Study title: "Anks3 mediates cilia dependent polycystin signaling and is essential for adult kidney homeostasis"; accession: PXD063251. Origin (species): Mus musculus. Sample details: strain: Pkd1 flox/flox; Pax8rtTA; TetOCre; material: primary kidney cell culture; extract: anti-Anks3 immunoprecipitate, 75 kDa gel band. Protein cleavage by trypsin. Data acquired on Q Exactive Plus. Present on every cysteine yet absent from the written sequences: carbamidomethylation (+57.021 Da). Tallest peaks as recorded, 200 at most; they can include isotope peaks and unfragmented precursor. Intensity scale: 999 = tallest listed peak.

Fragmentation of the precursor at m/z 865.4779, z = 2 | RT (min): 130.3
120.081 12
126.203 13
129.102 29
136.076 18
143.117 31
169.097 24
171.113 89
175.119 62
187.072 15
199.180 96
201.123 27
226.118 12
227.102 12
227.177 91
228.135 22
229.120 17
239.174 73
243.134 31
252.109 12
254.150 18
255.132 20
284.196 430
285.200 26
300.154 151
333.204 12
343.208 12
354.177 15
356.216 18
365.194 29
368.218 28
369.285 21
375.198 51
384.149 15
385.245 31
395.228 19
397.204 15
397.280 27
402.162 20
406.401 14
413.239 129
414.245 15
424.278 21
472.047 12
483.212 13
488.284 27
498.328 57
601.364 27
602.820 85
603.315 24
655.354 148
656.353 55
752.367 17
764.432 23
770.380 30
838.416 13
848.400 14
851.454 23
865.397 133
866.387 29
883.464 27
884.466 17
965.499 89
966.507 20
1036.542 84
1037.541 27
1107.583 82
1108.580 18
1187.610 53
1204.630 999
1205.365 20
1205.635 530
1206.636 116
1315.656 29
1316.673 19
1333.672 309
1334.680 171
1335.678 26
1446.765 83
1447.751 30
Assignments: 175.119 y1 +R, 375.198 y3 +AE, 488.284 y4 +L, 601.364 y5 +L, 764.432 y6 +Y, 851.454 y7 +S, 965.499 y8 +N, 1036.542 y9 +A, 1107.583 y10 +A, 1204.630 y11 +P, 602.820 y11++, 1333.672 y12 +E, 1446.765 y13 +I, 171.113 b2 +GL, 284.196 b3 +L, 397.280 b4 +I, 1187.610 y11-NH3, 1315.656 y12-H2O, 143.117 a2, 369.285 a4, 169.097 internal PA, 199.180 internal LL-CO, 227.102 internal EP, 227.177 internal LL, 243.134 internal IE, 354.177 internal PAAN, 356.216 internal LIE, 136.076 imm. Y, 285.200 b3 isotope, 966.507 y8 isotope, 1037.541 y9 isotope, 1108.580 y10 isotope, 1205.635 y11 isotope, 1206.636 y11 2nd isotope, 1334.680 y12 isotope, 1335.678 y12 2nd isotope
Assignment: GLLIEPAANSYLLAER
Estimated confidence: 99%
Close rivals: none found
Precursor mass error: +0.1 ppm; Protein: Protein-glutamine gamma-glutamyltransferase 2 (Tgm2, P21981); Residues: 564-579; Organism: Mus musculus; Stretches of unproven order: G1-L2, A14-E15